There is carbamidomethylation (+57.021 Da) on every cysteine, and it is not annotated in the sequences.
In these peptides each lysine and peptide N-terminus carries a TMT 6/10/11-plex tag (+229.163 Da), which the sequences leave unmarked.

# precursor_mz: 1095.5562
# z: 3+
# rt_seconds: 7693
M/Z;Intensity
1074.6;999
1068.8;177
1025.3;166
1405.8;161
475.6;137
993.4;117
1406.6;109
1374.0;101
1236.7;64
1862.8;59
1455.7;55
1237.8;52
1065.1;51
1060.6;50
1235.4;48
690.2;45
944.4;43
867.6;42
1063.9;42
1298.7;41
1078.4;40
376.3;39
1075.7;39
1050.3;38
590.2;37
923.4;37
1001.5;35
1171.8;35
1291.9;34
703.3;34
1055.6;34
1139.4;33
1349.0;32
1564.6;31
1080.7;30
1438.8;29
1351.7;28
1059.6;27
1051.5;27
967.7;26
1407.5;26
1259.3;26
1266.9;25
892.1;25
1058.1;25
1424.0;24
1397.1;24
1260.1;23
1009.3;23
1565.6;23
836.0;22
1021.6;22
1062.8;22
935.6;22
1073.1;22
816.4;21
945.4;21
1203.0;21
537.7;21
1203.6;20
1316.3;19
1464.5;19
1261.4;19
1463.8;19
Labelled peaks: 1074.6 -> b7, 1025.3 -> b15++, 1405.8 -> b21++, 475.6 -> y2, 1236.7 -> y8, 1237.8 -> y8 isotope, 690.2 -> b4, 944.4 -> y6, 867.6 -> b12++, 376.3 -> y1, 1075.7 -> b7 isotope, 590.2 -> y3, 1291.9 -> b19++, 703.3 -> y4, 1055.6 -> y7-H2O, 1438.8 -> y10, 1351.7 -> y9, 967.7 -> b14++, 816.4 -> y5, 945.4 -> y6 isotope
What it could be:
#1 EMAEIRDQM(ox)QQQLSDYEQLLDVK, probability 90%
#2 EM(ox)AEIRDQMQQQLSDYEQLLDVK, probability 10%
Mods: oxidation on M9; Elemental formula: C134[13C]8H232N34[15N]2O48S2; Calculated mass: 3283.6470 Da; Share of listed intensity explained: 55%; From protein: Lamin-B1 (Lmnb1, P14733); Observed mass: 3283.647 Da; Order not shown by the fragments: E1-E4, I5-D7, Q8-Q12, Y16-E17

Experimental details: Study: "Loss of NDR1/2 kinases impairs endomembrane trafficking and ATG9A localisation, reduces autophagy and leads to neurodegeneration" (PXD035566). Source species: Mus musculus. Recorded for this sample: strain: C57BL/6J background; material: hippocampus; time: postnatal day 20; extract: total proteome (phospho-enrichment flow-through), high-pH reversed-phase fraction; tmt mix: 5 control and 5 Ndr1/2 double knockout hippocampi; fraction: high-pH fraction 4. The protein sample was treated with trypsin for digestion. MS2 spectra: CID, acquired on Orbitrap Eclipse. Expect fragment mass errors of up to 0.5 m/z.